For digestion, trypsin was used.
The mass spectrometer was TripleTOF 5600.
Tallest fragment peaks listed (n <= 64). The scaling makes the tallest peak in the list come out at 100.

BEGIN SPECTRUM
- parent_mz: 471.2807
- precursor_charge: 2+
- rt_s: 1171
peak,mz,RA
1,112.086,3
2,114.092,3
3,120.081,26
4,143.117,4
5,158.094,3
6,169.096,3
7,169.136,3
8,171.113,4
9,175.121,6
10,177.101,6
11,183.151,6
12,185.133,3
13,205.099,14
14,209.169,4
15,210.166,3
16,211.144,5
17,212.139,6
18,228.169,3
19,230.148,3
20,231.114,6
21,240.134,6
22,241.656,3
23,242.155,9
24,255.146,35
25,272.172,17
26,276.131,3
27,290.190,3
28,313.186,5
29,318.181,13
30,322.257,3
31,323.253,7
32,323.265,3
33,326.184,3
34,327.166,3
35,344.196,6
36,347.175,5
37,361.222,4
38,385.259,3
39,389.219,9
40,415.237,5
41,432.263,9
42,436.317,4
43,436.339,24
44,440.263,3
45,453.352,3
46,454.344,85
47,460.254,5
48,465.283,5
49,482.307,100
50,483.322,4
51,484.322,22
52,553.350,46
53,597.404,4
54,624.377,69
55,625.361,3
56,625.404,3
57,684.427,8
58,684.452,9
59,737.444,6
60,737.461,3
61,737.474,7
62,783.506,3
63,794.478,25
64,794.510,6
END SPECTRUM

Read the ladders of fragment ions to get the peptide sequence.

A neutral mass of 940.547 Da follows from the precursor at m/z 471.2807 with charge 2+.

y series from the C-terminal end, starting value H2O + H+ (19.018):
y1 175.121: +156.103 = R
y2 272.172: +97.051 = P
y3 385.259: +113.087 = L/I
y4 482.307: +97.048 = P
y5 553.350: +71.043 = A
y6 624.377: +71.027 = A
y7 737.461: +113.084 = L/I
y8 794.478: +57.017 = G
Spacing between the final y ion and MH+: 147.08 = F

The b-ion series, read from the N-terminus, with a start of 1.007 (one proton):
b2 205.099: +204.092 = a gap consistent with F + G
b3 318.181: +113.082 = L/I
b4 389.219: +71.038 = A
b5 460.254: +71.035 = A

It matches FGLAAPLPR, which is 940.549 Da by calculation. The steps do not tell L from I, so the letters chosen there are not shown by the ladders.

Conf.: 99%
Ion assignments: y4 482.307; y6 624.377; y5 553.350; y2-NH3 255.146; imm F 120.081; y8 794.478; y2 272.172; b2 205.099; b3 318.181; a5 432.263; b4 389.219; PL-CO internal 183.151; AAP internal 240.134; a2 177.101; y1 175.121; PL internal 211.144; GLAA internal 313.186; b5 460.254; y4-NH3 465.283; a4 361.222; GL internal 171.113; GL-CO internal 143.117; y3 385.259; AP internal 169.096; y7 737.461; y4(2+) 241.656; imm R-NH3 112.086; y1-NH3 158.094; a3 290.190